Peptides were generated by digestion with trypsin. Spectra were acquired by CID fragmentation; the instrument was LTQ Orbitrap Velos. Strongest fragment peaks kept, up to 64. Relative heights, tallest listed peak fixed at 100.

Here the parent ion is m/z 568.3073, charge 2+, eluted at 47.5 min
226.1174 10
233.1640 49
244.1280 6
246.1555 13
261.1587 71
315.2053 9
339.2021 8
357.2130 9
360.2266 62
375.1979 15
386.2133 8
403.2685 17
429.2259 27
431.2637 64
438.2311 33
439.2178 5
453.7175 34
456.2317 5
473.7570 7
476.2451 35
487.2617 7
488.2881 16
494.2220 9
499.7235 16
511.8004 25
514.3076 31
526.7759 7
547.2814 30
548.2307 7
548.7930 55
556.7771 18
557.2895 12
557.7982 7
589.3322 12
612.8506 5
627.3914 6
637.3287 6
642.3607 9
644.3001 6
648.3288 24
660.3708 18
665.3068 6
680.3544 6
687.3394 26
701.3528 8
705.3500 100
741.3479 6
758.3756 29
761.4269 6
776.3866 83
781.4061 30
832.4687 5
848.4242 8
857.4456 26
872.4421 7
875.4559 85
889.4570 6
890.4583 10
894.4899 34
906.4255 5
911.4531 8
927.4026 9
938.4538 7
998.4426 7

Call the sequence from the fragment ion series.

The neutral mass calculated from the precursor m/z 568.3073 and charge 2+ is 1134.600 Da.

The y series goes from the C-terminus, and its starting value is water plus a proton (19.018):
y2 246.1555: +227.1377 = a gap (could be A + R, or L/I + N, or Q + V, in either order)
y3 375.1979: +129.0424 = E
y4 476.2451: +101.0472 = T
y5 547.2814: +71.0363 = A
y6 648.3288: +101.0474 = T
y7 705.3500: +57.0212 = G
y8 776.3866: +71.0366 = A
y9 875.4559: +99.0693 = V
Mass difference, last y ion to MH+: 260.15 = a gap (could be F + L/I, in either order)

Stepping through the b ions from the N-terminus, beginning from a proton (1.007):
b2 261.1587: +260.1514 = a gap (could be F + L/I, in either order)
b3 360.2266: +99.0679 = V
b4 431.2637: +71.0371 = A
b5 488.2881: +57.0244 = G
b6 589.3322: +101.0441 = T
b7 660.3708: +71.0386 = A
b9 890.4583: +230.0875 = a gap (could be E + T, in either order)
Last b ion to whole peptide (MH+, less water): 227.14 = a gap (could be A + R, or L/I + N, or Q + V, in either order)

From these steps alone: [260.1514]VAGTATE[227.1377].

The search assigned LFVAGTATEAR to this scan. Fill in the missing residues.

260.1514 Da is LF, whose residues add up to 260.152.
227.1377 Da is AR, whose residues add up to 227.138.
Total: 1134.603 Da calculated, 1134.600 Da from the precursor.

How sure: confident
Fragment annotation: 233.1640 = a2; 246.1555 = y2; 261.1587 = b2; 360.2266 = b3; 375.1979 = y3; 403.2685 = a4; 429.2259 = y9-H2O++; 431.2637 = b4; 438.2311 = y9++; 476.2451 = y4; 488.2881 = b5; 547.2814 = y5; 589.3322 = b6; 642.3607 = b7-H2O; 648.3288 = y6; 660.3708 = b7; 687.3394 = y7-H2O; 705.3500 = y7; 758.3756 = y8-H2O; 776.3866 = y8; 857.4456 = y9-H2O; 872.4421 = b9-H2O; 875.4559 = y9; 890.4583 = b9